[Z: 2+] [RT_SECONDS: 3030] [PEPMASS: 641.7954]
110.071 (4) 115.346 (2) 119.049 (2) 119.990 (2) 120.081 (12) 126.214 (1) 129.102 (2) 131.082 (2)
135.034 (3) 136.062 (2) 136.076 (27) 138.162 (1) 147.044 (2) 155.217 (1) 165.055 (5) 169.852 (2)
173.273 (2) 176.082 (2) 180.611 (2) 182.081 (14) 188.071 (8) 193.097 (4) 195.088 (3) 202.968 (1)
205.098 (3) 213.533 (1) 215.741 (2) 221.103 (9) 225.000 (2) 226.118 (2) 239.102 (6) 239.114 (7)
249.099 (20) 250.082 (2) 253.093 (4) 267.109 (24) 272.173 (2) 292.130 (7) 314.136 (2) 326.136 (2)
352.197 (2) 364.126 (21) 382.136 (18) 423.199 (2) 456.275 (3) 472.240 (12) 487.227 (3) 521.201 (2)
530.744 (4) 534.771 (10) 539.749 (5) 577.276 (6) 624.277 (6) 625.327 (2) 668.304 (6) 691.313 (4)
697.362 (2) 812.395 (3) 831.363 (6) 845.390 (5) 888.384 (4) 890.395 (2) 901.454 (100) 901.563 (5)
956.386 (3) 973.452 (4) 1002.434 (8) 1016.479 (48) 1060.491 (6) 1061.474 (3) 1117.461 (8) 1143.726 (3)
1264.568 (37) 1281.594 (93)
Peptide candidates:
- EHDPIRDQSW: 0.99
Elemental formula: C55H79N17O19
Share of listed intensity explained: 46%
Bond coverage: 6 of 9
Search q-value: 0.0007
Species: Homo sapiens
Measured neutral mass: 1281.576 Da
Peak identities: imm. H at 110.071, y1 at 205.098, a2 at 239.114, b2-H2O at 249.099, internal HD at 253.093, b2 at 267.109, y2 at 292.130, b3-H2O at 364.126, b3 at 382.136, b7-H2O++ at 423.199, b8-H2O++ at 487.227, b9-H2O++ at 530.744, b9++ at 539.749, y9++ at 577.276, y5 at 691.313, internal PIRDQS at 697.362, b7-H2O at 845.390, y7 at 901.454, b8-H2O at 973.452, y8 at 1016.479, b9-H2O at 1060.491, b9-NH3 at 1061.474
Likely co-fragmented peptide: THISNDYGNNF, 2+, precursor 641.28. Ions: b3 at 352.197, b6 at 668.304, b7 at 831.363, b8 at 888.384, b9 at 1002.434

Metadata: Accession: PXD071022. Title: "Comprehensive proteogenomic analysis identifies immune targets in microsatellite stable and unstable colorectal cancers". Biological source: Homo sapiens. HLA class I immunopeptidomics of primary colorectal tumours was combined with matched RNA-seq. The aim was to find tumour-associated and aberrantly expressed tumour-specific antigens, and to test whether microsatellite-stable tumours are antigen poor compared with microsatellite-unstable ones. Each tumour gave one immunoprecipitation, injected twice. There was no protease digestion in this experiment. The instrument used was Orbitrap Ascend.